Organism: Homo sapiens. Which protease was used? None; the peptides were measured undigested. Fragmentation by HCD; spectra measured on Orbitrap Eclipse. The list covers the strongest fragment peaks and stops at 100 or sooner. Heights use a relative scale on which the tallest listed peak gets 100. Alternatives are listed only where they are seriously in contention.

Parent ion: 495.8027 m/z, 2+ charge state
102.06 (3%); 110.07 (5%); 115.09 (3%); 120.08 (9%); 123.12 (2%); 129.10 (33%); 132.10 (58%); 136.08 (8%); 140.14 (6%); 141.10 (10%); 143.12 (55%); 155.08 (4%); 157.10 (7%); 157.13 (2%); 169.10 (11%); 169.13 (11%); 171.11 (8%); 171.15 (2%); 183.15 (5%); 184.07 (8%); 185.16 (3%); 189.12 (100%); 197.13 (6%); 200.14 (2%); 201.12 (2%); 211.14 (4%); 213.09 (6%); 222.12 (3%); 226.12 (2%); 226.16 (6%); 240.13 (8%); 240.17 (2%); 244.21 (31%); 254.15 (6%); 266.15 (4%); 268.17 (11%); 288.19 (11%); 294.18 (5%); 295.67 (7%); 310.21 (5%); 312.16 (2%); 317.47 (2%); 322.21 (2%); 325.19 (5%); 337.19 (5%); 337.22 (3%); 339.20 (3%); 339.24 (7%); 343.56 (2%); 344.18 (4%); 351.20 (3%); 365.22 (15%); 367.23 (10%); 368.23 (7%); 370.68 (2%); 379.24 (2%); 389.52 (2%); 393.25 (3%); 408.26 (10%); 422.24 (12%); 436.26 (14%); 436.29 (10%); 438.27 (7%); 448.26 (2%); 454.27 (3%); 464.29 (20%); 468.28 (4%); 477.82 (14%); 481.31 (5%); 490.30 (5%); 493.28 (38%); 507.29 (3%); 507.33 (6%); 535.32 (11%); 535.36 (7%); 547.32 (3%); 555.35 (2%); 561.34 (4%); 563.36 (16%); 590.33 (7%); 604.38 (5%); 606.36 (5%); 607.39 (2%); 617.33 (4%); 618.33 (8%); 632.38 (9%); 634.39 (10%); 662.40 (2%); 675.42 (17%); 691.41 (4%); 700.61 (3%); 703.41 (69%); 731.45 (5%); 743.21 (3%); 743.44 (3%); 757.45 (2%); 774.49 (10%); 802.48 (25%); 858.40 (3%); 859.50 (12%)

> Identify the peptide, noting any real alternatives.
APAPVGPLVGL, probability 0.99

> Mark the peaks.
132.10 → y1
189.12 → y2
288.19 → y3
555.35 → y6
169.10 → b2
240.13 → b3
337.19 → b4
436.26 → b5
493.28 → b6
590.33 → b7
703.41 → b8
802.48 → b9
859.50 → b10
171.11 → y2-H2O
222.12 → b3-H2O
141.10 → a2
408.26 → a5
675.42 → a8
774.49 → a9
254.15 → int PVG
266.15 → int PAP
268.17 → int APV
310.21 → int PLV
325.19 → int APVG
351.20 → int PVGP
365.22 → int PAPV
367.23 → int VGPL
422.24 → int PAPVG
464.29 → int PVGPL
563.36 → int PVGPLV

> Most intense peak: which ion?
The peak at m/z 189.12 is the ion y2, which here means the last 2 residues (GL), charge 1+.

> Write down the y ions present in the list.
y1, y2, y3 and y6.